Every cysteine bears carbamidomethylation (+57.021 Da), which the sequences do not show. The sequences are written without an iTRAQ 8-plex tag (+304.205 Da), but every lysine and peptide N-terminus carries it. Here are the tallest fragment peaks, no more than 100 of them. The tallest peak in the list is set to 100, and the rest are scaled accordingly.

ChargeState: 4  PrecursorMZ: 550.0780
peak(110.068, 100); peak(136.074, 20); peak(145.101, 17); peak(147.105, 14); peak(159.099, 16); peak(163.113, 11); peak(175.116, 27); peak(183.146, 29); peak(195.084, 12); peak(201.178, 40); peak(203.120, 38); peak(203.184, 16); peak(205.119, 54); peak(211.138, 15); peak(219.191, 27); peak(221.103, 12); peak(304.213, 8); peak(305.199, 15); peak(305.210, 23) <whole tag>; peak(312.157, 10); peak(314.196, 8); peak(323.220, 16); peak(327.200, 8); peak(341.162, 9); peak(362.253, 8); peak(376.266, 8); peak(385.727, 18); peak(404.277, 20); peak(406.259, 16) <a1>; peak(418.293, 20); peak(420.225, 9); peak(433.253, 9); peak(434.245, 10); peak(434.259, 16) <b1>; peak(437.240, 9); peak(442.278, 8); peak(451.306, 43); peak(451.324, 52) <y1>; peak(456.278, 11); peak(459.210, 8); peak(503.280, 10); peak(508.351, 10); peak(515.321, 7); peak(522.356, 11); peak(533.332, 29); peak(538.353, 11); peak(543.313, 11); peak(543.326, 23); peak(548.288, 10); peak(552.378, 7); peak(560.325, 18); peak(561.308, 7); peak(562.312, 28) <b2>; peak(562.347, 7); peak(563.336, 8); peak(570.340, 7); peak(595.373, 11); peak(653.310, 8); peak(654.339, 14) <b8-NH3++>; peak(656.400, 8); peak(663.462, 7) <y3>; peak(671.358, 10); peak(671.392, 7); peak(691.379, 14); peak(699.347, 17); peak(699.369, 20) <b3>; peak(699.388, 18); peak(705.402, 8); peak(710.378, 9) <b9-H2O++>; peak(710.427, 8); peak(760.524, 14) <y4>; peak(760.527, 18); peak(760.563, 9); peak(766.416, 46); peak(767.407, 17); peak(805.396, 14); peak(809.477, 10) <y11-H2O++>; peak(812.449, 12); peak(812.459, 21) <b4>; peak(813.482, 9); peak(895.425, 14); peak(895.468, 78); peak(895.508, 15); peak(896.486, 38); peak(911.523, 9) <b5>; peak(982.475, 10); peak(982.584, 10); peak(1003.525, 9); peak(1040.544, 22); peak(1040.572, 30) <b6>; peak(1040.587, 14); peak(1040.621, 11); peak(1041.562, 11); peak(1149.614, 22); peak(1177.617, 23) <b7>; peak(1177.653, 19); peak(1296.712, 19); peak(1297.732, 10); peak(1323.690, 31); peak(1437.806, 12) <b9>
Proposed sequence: EQHLVEHFIPLVK
Confidence: 99%
Matched intensity: 17%; Precursor neutral mass: 2196.283 Da; Order taken from the database: F8-I9, L11-V12

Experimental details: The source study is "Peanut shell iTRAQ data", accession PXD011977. Sample: Arachis hypogaea. Sample details: run type: fraction series; material: shell; extract: high-pH reversed-phase peptide fraction; itraq channels: mixed treatment conditions. Peptides were produced with trypsin as the protease. The spectra were recorded on TripleTOF 5600.